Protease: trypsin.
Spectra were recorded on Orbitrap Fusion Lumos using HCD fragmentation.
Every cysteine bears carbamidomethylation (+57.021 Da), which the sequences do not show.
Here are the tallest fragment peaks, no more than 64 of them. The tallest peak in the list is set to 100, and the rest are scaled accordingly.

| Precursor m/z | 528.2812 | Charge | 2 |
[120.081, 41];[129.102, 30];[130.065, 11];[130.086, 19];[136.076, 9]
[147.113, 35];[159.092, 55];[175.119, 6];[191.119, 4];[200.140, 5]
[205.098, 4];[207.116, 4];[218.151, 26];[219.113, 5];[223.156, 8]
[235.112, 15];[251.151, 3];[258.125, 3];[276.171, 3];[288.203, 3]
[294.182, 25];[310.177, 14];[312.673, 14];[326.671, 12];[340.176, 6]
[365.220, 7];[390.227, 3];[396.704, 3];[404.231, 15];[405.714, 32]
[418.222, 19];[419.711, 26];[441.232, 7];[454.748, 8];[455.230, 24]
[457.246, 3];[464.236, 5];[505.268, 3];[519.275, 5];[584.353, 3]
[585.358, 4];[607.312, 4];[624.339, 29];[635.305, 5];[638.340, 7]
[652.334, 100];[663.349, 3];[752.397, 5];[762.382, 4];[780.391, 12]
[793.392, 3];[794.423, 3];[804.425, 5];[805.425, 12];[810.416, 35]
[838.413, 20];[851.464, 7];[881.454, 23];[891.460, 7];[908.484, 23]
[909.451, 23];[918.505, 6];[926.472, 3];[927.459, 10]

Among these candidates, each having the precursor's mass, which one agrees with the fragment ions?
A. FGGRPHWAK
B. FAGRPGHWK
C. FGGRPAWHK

Option A.

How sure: 0.99
Annotation: immonium F = 120.081, y1-H2O = 129.102, y1-NH3 = 130.086, y1 = 147.113, immonium W = 159.092, y2-H2O = 200.140, b2 = 205.098, y2 = 218.151, WA internal = 258.125, b6^2 = 326.671, a4 = 390.227, y3 = 404.231, b4 = 418.222, b7^2 = 419.711, y8^2 = 454.748, b8^2 = 455.230, p-H2O^2 = 519.275, a6 = 624.339, b6-NH3 = 635.305, y5 = 638.340, b6 = 652.334, a7 = 810.416, b7 = 838.413, y7 = 851.464, a8 = 881.454, y8-NH3 = 891.460, y8 = 908.484, b8 = 909.451